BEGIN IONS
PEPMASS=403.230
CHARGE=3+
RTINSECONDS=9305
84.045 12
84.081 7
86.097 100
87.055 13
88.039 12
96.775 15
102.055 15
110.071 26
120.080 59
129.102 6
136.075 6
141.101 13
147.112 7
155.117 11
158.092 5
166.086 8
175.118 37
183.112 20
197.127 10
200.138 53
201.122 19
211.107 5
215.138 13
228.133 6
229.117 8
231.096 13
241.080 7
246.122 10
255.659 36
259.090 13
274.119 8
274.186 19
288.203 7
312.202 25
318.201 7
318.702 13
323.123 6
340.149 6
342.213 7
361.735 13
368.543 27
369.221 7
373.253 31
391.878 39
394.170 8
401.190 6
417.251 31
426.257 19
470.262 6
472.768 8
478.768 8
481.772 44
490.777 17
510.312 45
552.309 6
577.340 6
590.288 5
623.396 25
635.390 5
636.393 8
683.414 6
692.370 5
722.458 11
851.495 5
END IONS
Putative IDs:
1. NLEEVLHVVR - 99%
Elemental formula: C53H90N16O16 | Explained intensity: 62% | Backbone bonds with an ion: 8 of 9 | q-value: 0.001 | Residues the ladder does not order: N1-L2
Peak assignments: 86.097 [imm. L/I], 200.138 [a2], 510.312 [y4], 481.772 [y8-H2O++], 175.118 [y1], 255.659 [y4++], 417.251 [y7-H2O++], 373.253 [y3], 110.071 [imm. H], 623.396 [y5], 312.202 [y5++], 426.257 [y7++], 201.122 [internal-EV-CO], 274.186 [y2], 490.777 [y8++], 102.055 [imm. E], 259.090 [internal-EE], 231.096 [internal-EE-CO], 361.735 [y6++], 87.055 [a1], 84.045 [imm. E-H2O], 722.458 [y6], 229.117 [internal-EV], 241.080 [internal-EE-H2O], 340.149 [b3-NH3], 228.133 [b2], 211.107 [b2-NH3], 158.092 [y1-NH3]

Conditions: Peptides were produced with trypsin as the protease. Run on Q Exactive, fragmented with HCD.